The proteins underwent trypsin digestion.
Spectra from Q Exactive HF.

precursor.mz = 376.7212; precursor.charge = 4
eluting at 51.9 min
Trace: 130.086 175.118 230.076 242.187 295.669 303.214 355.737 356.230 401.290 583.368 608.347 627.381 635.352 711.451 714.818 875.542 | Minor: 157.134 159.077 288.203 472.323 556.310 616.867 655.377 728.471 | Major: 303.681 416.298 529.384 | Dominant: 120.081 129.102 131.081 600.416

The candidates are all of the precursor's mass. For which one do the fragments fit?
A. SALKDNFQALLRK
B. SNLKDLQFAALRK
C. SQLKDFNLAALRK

Answer A: SALKDNFQALLRK. Matching b and y ions: 8 for A, 2 for B and 2 for C.

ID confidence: 0.99
Annotation: 120.081: immonium F, 129.102: y1-18, 130.086: y1-17, 131.081: a2, 159.077: b2, 230.076: DN internal, 242.187: LK internal, 303.214: y2, 356.230: y6-17^2+, 416.298: y3, 529.384: y4, 600.416: y5, 608.347: y10-17^2+, 616.867: y10^2+, 711.451: y6-17, 728.471: y6, 875.542: y7